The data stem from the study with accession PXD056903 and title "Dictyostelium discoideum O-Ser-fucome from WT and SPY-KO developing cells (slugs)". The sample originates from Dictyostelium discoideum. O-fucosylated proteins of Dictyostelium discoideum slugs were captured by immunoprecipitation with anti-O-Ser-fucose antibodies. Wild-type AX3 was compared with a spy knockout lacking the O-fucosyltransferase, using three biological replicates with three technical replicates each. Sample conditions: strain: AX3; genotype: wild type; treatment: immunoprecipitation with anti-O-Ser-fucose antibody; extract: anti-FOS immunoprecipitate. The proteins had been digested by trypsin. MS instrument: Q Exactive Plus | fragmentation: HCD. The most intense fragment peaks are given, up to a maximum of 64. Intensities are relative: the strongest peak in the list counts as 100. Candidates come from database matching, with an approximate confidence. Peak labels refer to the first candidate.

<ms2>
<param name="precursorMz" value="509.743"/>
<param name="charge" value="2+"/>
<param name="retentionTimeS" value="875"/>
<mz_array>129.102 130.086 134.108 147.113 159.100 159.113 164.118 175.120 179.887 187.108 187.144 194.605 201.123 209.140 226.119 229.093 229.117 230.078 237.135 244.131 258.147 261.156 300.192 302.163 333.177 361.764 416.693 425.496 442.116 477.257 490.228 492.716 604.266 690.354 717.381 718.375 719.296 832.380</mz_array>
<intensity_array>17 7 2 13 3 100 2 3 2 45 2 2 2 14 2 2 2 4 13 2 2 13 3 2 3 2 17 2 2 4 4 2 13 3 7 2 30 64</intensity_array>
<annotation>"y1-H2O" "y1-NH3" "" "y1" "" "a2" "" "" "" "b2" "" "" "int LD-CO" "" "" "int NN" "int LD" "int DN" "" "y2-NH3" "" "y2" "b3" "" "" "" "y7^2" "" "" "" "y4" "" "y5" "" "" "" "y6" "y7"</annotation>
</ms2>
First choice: SVLDNNDNK
Chance of being right: 99%
Elemental formula: C40H67N13O18; Calculated mass: 1017.4727 Da; Explained intensity: 82%; From protein: B box-type domain-containing protein (DDB_G0283255, Q54RD1); Location: 328-336; Taxon: Dictyostelium discoideum; Measured neutral mass: 1017.471 Da